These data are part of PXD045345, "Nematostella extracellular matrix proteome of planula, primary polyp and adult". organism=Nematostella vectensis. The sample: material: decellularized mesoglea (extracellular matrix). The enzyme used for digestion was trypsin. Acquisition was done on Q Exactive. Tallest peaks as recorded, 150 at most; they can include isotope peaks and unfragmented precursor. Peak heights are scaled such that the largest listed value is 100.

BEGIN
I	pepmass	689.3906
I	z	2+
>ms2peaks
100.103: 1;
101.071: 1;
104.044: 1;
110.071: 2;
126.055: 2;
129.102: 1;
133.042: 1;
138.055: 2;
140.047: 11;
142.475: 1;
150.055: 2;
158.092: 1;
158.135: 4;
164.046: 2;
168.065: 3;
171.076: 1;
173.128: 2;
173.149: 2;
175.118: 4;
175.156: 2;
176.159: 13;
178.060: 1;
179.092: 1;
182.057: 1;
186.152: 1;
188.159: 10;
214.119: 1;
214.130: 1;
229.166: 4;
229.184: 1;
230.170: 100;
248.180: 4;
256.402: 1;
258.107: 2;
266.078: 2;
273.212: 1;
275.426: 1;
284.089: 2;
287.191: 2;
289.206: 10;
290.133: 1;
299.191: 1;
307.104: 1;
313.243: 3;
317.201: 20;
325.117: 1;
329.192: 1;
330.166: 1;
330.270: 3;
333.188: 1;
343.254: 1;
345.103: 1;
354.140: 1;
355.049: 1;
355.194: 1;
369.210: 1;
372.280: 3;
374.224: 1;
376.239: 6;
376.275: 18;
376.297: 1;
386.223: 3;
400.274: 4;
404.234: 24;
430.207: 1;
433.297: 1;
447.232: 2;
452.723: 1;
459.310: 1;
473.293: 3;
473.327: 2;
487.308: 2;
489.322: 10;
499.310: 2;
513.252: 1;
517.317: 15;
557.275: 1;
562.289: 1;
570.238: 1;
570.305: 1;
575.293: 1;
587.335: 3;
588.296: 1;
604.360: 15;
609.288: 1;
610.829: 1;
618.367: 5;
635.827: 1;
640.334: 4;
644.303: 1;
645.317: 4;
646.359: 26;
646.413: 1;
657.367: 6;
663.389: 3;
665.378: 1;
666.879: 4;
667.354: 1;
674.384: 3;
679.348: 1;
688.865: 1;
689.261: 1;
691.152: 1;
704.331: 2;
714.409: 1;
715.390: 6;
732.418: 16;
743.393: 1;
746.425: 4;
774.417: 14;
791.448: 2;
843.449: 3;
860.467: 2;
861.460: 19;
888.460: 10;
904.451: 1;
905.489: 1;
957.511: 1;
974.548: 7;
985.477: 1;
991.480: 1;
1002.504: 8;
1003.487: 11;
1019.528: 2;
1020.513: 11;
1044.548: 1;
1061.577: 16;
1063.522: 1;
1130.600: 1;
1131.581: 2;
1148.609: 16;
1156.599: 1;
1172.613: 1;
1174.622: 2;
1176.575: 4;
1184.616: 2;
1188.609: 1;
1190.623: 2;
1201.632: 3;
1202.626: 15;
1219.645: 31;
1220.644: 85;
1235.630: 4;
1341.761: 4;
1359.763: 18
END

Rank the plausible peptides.
(+229.16)-SSIEQNNK(+229.16) - 99%

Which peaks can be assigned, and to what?
whole tag 230.170 | b4+ 646.359 | b2+ 404.234 | b1+ 317.201 | y5+ 861.460 | y1+ 376.275 | y7+ 1061.577 | y4+ 732.418 | b3+ 517.317 | y3+ 604.360 | b5+ 774.417 | b6+ 888.460 | a3+ 489.322 | a1+ 289.206 | b7+ 1002.504 | y6+ 974.548 | a2+ 376.239 | y4-NH3+ 715.390 | a4+ 618.367 | a5+ 746.425 | y5-H2O+ 843.449 | y2-NH3+ 473.293 | b2-H2O+ 386.223 | y3-NH3+ 587.335 | a6+ 860.467 | b3-H2O+ 499.310 | b7-NH3+ 985.477 | y4-H2O+ 714.409 | y6-NH3+ 957.511 | immonium Q 101.071 | int SIE 330.166 | y7-NH3+ 1044.548

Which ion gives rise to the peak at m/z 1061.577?
Peak m/z 1061.577 -> y7+: the last 7 residues (SIEQNNK), charge 1+.

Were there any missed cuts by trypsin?
No missed sites.

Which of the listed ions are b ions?
b1, b2, b3, b4, b5, b6 and b7.